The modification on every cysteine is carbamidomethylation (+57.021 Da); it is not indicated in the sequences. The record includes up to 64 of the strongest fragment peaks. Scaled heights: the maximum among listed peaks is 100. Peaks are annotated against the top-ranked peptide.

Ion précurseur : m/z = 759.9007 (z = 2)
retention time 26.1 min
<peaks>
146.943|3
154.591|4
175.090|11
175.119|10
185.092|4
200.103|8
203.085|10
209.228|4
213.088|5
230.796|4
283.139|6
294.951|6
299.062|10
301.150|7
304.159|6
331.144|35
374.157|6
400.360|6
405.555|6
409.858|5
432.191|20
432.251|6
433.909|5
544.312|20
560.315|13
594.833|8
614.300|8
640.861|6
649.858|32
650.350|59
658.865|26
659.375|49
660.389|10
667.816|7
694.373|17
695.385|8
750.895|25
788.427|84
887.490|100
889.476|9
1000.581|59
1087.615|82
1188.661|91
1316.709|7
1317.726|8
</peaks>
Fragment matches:
y1	175.119
y2	304.159
y3	432.251
y4	560.315
y5	659.375
y6	788.427
y7	887.490
y8	1000.581
y9	1087.615
y9++	544.312
y10	1188.661
y10++	594.833
y11	1316.709
y11++	658.865
y12++	694.373
b2	203.085
b3	331.144
b4	432.191
y11-H2O++	649.858
y11-NH3++	650.350
b6-H2O	614.300
a2	175.090
precursor-H2O++	750.895
internal AQ	200.103
internal AQT-H2O	283.139
internal AQT	301.150
Proposed peptide: MAQTSLVEVQKER
How sure: 0.99
Lower-ranked matches: none
Mods: none
Formula: C63H111N19O22S
Error: -0.2 ppm
Organism: Homo sapiens

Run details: Species: Homo sapiens. Proteins were subjected to digestion with trypsin. Fragmentation by HCD.